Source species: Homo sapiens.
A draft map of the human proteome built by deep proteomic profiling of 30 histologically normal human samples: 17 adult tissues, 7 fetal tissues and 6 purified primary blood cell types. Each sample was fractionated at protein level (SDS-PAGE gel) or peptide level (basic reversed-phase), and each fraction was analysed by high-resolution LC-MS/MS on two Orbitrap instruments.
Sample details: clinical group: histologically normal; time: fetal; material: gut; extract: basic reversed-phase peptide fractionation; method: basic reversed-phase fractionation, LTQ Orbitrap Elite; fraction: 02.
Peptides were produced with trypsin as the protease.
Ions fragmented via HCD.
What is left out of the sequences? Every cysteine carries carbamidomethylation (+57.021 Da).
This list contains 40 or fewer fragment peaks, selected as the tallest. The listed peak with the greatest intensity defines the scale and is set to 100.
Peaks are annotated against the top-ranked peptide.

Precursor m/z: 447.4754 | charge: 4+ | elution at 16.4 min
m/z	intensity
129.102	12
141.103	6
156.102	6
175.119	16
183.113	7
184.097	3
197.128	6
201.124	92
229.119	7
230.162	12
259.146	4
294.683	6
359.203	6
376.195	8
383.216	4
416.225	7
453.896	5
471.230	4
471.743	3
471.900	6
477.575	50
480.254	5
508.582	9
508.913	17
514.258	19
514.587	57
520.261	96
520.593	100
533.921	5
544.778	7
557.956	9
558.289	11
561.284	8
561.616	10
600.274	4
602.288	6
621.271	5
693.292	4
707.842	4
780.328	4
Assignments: y1 at 175.119, y3²⁺ at 230.162, y4²⁺ at 294.683, y5²⁺ at 359.203, y6²⁺ at 416.225, y7²⁺ at 480.254, y8²⁺ at 544.778, y9²⁺ at 602.288, y10³⁺ at 453.896, y11³⁺ at 477.575, y12³⁺ at 520.261, y13³⁺ at 557.956, b2 at 229.119, b10²⁺ at 600.274, y7-NH3²⁺ at 471.743, a2 at 201.124, internal QARD at 471.230, y12³⁺ iso1 at 520.593, y13³⁺ iso1 at 558.289
Candidate: DLQARDEQNEEKRR
Confidence: 99%
Also possible: none in contention
Modifications: none
Matched intensity: 69%
Cleavages seen: 12 of 13
Protein match: Myosin-11 (MYH11, P35749)
Taxon: Homo sapiens